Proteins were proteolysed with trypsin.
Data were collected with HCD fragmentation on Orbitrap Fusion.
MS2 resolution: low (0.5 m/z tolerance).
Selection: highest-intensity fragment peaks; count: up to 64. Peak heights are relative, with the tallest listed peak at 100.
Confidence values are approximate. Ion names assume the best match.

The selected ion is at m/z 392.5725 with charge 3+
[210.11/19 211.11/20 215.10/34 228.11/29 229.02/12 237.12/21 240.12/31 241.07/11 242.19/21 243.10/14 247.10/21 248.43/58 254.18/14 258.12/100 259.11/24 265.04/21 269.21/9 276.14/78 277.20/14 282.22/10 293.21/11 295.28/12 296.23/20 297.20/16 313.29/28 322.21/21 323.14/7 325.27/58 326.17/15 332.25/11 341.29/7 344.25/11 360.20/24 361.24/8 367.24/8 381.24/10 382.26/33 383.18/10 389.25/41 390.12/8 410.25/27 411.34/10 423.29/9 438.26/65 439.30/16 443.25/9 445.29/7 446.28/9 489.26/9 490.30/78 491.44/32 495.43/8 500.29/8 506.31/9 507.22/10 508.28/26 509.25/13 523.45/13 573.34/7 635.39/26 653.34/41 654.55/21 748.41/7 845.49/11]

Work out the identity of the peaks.
- 276.14: y2
- 389.25: y3
- 490.30: y4
- 653.34: y5
- 242.19: b2
- 313.29: b3
- 410.25: b4
- 258.12: y2-H2O
- 748.41: y6-H2O
- 296.23: b3-NH3
- 506.31: b9-H2O++ or b5-NH3
- 390.12: y3 M+1
- 411.34: b4 M+1
- 491.44: y4 M+1

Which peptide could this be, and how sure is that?
* IKAPIYTIEK (almost certain)